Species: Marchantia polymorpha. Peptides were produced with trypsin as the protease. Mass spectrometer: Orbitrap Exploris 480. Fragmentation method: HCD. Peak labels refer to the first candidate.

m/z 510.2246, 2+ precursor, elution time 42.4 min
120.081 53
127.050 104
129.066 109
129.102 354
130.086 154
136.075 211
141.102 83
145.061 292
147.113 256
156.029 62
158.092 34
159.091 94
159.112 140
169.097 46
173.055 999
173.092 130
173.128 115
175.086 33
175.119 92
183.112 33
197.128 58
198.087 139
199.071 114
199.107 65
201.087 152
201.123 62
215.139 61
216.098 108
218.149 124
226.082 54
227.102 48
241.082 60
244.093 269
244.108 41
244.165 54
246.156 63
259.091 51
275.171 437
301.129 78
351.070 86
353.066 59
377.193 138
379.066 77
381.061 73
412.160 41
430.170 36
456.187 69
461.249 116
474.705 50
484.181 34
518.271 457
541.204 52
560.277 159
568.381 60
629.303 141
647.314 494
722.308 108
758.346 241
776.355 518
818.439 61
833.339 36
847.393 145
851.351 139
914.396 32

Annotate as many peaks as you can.
| m/z | ion |
|---|---|
| 129.07 | internal-GA |
| 129.10 | y1-H2O |
| 130.09 | y1-NH3 |
| 145.06 | a2 |
| 147.11 | y1 |
| 159.09 | W immonium |
| 173.06 | b2 |
| 173.09 | internal-AE-CO |
| 201.09 | internal-AE |
| 201.12 | y2-NH3 |
| 216.10 | a3 |
| 218.15 | y2 |
| 226.08 | b3-H2O |
| 241.08 | internal-EE-H2O |
| 244.09 | b3 |
| 244.11 | internal-GW |
| 259.09 | internal-EE |
| 275.17 | y3 |
| 301.13 | internal-GWG |
| 430.17 | internal-EGWG |
| 461.25 | y4 |
| 518.27 | y5 |
| 629.30 | y6-H2O |
| 647.31 | y6 |
| 758.35 | y7-H2O |
| 776.36 | y7 |
| 847.39 | y8 |

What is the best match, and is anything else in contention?
DGAEEGWGAK
Confidence: confident, 99%
Other possibilities: n/a

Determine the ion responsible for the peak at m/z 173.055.
m/z 173.055 is due to b2, that is, the first 2 residues (DG), charge 1+.

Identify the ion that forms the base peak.
At m/z 173.055: b2, corresponding to the first 2 residues (DG), charge 1+.

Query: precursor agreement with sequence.
The error is -0.9 ppm, given a calculated m/z of 510.2251.